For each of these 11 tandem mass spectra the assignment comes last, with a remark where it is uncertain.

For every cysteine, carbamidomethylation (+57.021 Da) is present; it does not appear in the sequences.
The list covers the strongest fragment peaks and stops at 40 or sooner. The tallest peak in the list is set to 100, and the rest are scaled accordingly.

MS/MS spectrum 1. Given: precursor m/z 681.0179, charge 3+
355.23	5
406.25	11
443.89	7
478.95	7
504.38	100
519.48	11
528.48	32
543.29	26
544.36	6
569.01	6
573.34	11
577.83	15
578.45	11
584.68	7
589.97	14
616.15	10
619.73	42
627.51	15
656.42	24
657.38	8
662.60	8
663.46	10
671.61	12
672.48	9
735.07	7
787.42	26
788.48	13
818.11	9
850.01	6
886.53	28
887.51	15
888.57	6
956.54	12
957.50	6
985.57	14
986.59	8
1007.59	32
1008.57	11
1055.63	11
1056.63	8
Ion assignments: 406.25 [y4+] | 543.29 [y5+ +H] | 656.42 [y6+ +I] | 787.42 [y7+ +M] | 886.53 [y8+ +V] | 443.89 [y8++] | 985.57 [y9+ +V] | 573.34 [b5+] | 956.54 [b9+] | 478.95 [b9++] | 1055.63 [b10+ +V] | 528.48 [b10++] | 577.83 [b11++ +V] | 627.51 [b12++ +V] | 818.11 [b15++ +MIH] | 519.48 [b10-H2O++] | 544.36 [y5+ 13C] | 788.48 [y7+ 13C] | 887.51 [y8+ 13C] | 957.50 [b9+ 13C] | 986.59 [y9+ 13C] | 1056.63 [b10+ 13C]
Top candidate: RMGIDTPGQVVVMIHSGSR isolated at M+1
Certainty: 90%
Alternative assignments: none close
Mods: none
Chemical formula: C85H146N28O26S2
Calculated mass: 2039.0404 Da
Bond coverage: 8 of 18

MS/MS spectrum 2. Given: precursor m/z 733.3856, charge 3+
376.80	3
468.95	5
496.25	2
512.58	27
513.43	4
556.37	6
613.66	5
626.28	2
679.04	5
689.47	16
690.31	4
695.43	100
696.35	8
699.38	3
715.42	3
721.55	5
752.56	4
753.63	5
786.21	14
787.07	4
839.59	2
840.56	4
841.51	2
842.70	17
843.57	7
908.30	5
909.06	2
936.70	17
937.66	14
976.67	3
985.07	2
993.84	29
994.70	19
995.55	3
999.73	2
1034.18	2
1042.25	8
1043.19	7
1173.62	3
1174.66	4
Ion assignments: 556.37 [y5+] | 752.56 [y7+ +PV] | 376.80 [y7++] | 839.59 [y8+ +S] | 468.95 [y9++ +P] | 512.58 [y10++ +S] | 613.66 [y12++ +SD] | 679.04 [y13++ +M] | 786.21 [y15++ +TI] | 842.70 [y16++ +I] | 908.30 [y17++ +M] | 993.84 [y19++ +NG] | 1042.25 [y20++ +P] | 695.43 [y20+++] | 626.28 [b6+] | 840.56 [b8+ +TI] | 1173.62 [b11+ +MSD] | 496.25 [b5-NH3+] | 689.47 [y20-H2O+++ or y20-NH3+++] | 936.70 [y9+ or y18++] | 841.51 [b8+ 13C]
Top candidate: LPNGMITIMSDSPSPVGPVRK isolated at M+2
Certainty: 99%
Alternative assignments: none close
Mods: none
Chemical formula: C95H162N26O29S2
Calculated mass: 2195.1442 Da
Bond coverage: 12 of 20

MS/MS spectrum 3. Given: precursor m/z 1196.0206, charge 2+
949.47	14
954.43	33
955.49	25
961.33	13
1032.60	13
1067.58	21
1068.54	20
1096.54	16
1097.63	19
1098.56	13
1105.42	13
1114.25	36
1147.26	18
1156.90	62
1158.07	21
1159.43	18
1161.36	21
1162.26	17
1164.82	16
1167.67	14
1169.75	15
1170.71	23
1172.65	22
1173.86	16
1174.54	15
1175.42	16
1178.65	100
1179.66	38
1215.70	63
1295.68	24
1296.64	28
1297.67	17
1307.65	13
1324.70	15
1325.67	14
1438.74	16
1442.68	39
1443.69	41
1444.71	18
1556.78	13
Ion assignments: 954.43 [y8+] | 1067.58 [y9+ +L] | 1295.68 [y11+ +DL] | 1442.68 [y12+ +F] | 949.47 [b8+] | 1096.54 [b9+ +F] | 1324.70 [b11+ +DL] | 1296.64 [a11+] | 955.49 [y8+ 13C] | 1325.67 [b11+ 13C] | 1443.69 [y12+ 13C]
Top candidate: VEEYADEIFDLLDNGAHMYF
Certainty: 60%
Alternative assignments: none close

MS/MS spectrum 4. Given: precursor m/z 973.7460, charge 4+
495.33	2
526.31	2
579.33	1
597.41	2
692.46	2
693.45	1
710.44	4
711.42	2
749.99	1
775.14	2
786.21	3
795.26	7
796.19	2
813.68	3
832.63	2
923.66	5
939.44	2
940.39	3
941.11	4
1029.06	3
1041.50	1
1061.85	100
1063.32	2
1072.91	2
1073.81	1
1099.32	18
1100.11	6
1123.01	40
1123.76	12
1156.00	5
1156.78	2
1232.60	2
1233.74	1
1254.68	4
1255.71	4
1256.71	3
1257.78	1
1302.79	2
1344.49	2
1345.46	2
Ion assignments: 1232.60 [y13+] | 1123.01 [y34+++] | 1156.00 [y35+++ +V] | 526.31 [b6+] | 1233.74 [y13+ 13C]
Top candidate: SGGPQVALPGAAAGPVALRPEDSPYYHPTLNPSGAPPPGK isolated at M+1
Certainty: 40%
Alternative assignments: none close

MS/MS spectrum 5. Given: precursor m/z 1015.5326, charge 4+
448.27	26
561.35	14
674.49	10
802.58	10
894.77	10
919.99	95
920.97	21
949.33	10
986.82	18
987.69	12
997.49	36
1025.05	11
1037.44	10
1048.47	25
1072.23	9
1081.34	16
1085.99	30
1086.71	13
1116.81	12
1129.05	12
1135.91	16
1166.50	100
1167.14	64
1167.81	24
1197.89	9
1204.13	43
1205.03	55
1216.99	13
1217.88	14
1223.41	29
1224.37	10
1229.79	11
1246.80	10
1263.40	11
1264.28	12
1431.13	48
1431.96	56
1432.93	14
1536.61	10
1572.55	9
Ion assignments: 448.27 [y4+] | 561.35 [y5+ +L] | 674.49 [y6+ +L] | 802.58 [y7+ +Q] | 894.77 [y16++] | 1263.40 [y36+++] | 949.33 [b19++] | 1431.13 [b28++] | 1204.13 [b35+++] | 986.82 [b29+++ or y9+] | 1037.44 [y19++ or b12-H2O+] | 1085.99 [b22++ or b32+++]
Top candidate: VAVTGASGNIANHLLFM[Oxidation]LASGEVYGKDQPIALQLLGSER isolated at M+3
Certainty: 45%
Alternative assignments: VAVTGASGNIAN[Deamidated]HLLFM[Oxidation]LASGEVYGKDQPIALQLLGSER isolated at M+2, 15%; VAVTGASGN[Deamidated]IANHLLFM[Oxidation]LASGEVYGKDQPIALQLLGSER isolated at M+2, 15%; VAVTGASGNIANHLLFM[Oxidation]LASGEVYGKDQ[Deamidated]PIALQLLGSER isolated at M+2, 5%
The extra dalton could be deamidation or an isotope peak.

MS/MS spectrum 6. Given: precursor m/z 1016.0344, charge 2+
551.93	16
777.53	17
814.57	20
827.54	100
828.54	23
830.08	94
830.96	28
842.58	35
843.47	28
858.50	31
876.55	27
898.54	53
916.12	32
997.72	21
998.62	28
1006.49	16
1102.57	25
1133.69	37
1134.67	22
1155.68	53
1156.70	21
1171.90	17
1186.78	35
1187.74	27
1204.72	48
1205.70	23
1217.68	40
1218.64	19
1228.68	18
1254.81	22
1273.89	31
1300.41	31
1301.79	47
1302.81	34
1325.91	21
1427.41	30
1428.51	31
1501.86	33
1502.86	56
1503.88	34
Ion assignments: 827.54 [y9+] | 898.54 [y10+ +A] | 1155.68 [y12+ +QE] | 1254.81 [y13+ +V] | 1325.91 [y14+ +A] | 777.53 [b8+] | 876.55 [b9+ +V] | 1133.69 [b11+ +QE] | 1204.72 [b12+ +A] | 1301.79 [b13+ +P] | 858.50 [b9-H2O+] | 828.54 [y9+ 13C] | 1134.67 [b11+ 13C] | 1156.70 [y12+ 13C] | 1205.70 [b12+ 13C] | 1302.81 [b13+ 13C]
Top candidate: VVTYATAAVQEAPAATTAPAK
Certainty: 90%
Alternative assignments: none close
Mods: none
Chemical formula: C90H147N23O30
Calculated mass: 2030.0684 Da
Bond coverage: 6 of 20
Termini: one end was not made by the enzyme

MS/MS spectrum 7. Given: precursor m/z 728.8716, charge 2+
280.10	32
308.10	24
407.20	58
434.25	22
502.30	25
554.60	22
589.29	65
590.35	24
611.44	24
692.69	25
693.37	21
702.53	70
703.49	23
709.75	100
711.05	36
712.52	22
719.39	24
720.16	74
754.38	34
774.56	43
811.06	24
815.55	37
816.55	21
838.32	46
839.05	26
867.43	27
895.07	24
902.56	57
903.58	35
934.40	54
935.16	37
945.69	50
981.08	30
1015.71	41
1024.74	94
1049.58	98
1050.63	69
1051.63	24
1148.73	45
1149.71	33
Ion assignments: 502.30 [y4+] | 589.29 [y5+ +S] | 702.53 [y6+ +I] | 815.55 [y7+ +L] | 902.56 [y8+ +S] | 1049.58 [y9+ +F] | 1148.73 [y10+ +V] | 308.10 [b2+ +CF] | 407.20 [b3+ +V] | 754.38 [b6+ +FSL] | 867.43 [b7+ +I] | 280.10 [a2+] | 719.39 [precursor-H2O++] | 590.35 [y5+ 13C] | 703.49 [y6+ 13C] | 816.55 [y7+ 13C] | 903.58 [y8+ 13C] | 1050.63 [y9+ 13C] | 1149.71 [y10+ 13C]
Top candidate: CFVFSLISAHFK isolated at M+1
Certainty: 99%
Alternative assignments: none close
Mods: only the fixed ones
Chemical formula: C70H102N16O16S
Calculated mass: 1454.7380 Da
Bond coverage: 7 of 11

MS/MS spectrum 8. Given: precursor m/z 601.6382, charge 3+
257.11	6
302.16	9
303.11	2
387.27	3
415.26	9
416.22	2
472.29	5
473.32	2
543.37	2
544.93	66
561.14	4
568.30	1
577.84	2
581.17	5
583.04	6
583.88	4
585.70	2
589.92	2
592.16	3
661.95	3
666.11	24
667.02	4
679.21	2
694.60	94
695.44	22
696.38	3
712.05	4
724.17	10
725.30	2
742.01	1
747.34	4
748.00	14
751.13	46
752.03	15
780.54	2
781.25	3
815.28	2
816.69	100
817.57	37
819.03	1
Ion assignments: 666.11 [y12++] | 694.60 [y13++ +G] | 751.13 [y14++ +L] | 816.69 [y15++ +M] | 544.93 [y15+++] | 302.16 [b3+ +AVM] | 415.26 [b4+ +L] | 472.29 [b5+ +G] | 815.28 [b8+ +PFV] | 748.00 [b15-H2O++] | 387.27 [a4+] | 416.22 [b4+ 13C] | 473.32 [b5+ 13C]
Top candidate: AVMLGPFVMAGITHSDR isolated at M+1
Certainty: 90%
Alternative assignments: none close
Mods: none
Chemical formula: C79H128N22O22S2
Calculated mass: 1800.9015 Da
Bond coverage: 5 of 16

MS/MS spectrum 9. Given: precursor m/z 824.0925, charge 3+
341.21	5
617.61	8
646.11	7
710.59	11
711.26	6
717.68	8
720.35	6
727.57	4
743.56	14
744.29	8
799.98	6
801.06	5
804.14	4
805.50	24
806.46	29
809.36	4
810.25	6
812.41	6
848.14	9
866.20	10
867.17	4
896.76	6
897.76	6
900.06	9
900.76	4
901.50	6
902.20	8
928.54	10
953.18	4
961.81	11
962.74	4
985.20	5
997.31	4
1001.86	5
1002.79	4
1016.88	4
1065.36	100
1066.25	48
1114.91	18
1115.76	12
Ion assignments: 717.68 [y6+] | 961.81 [y8+ +ML] | 866.20 [y15++] | 1016.88 [y18++ +MVA] | 1065.36 [y19++ +P] | 710.59 [y19+++] | 1114.91 [y20++ +V] | 743.56 [y20+++] | 897.76 [b9+] | 617.61 [b12-H2O++] | 962.74 [y8+ 13C]
Top candidate: LQVPMVAGTWPAAWMLPTTDKR isolated at M+1
Certainty: 75%
Alternative assignments: none close

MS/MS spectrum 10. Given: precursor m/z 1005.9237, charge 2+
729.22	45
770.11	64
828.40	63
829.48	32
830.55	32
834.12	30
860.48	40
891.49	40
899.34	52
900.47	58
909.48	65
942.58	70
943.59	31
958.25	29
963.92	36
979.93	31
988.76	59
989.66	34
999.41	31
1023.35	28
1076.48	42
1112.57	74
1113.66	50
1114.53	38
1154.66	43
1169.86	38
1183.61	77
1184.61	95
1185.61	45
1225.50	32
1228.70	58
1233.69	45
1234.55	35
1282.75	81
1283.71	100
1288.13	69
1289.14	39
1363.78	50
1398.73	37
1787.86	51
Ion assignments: 942.58 [y7+] | 999.41 [y8+ +G] | 1112.57 [y9+ +L] | 1183.61 [y10+ +A] | 1282.75 [y11+ +V] | 729.22 [b7+] | 828.40 [b8+ +V] | 899.34 [b9+ +A] | 829.48 [b8+ 13C] | 943.59 [y7+ 13C] | 1113.66 [y9+ 13C]
Top candidate: SHNSGMDVALGYNEEEMK
Certainty: 90%
Alternative assignments: none close
Mods: none
Chemical formula: C82H127N23O32S2
Calculated mass: 2009.8459 Da
Bond coverage: 5 of 17
Termini: one end was not made by the enzyme

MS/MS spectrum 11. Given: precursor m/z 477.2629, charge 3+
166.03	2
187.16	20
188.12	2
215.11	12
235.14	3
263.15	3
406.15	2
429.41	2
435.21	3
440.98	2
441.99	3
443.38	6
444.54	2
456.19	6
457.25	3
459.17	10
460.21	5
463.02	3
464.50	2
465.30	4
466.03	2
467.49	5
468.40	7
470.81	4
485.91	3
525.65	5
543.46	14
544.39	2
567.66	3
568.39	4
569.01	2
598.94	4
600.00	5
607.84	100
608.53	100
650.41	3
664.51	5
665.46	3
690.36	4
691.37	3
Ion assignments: 485.91 [y8++] | 543.46 [y9++ +D] | 607.84 [y10++ +E] | 664.51 [y11++ +L] | 215.11 [b2+ +TL] | 459.17 [b4+ +ED] | 187.16 [a2+]
Top candidate: TLEDLQAVIDRR isolated at M+1
Certainty: 99%
Alternative assignments: none close
Mods: none
Chemical formula: C60H105N19O21
Calculated mass: 1427.7732 Da
Bond coverage: 4 of 11

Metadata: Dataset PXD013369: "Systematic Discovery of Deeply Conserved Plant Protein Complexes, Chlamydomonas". Taxonomy: Chlamydomonas reinhardtii. Sample details: run type: fraction series; strain: UTEX 2337 (cell wall-less); material: whole cells; extract: nuclear extract (CelLytic PN kit); method: size exclusion fractionation (BioSep-SEC-s4000), Orbitrap Fusion; fraction: 34. Digest: trypsin. Fragment m/z values are accurate only to about 0.5.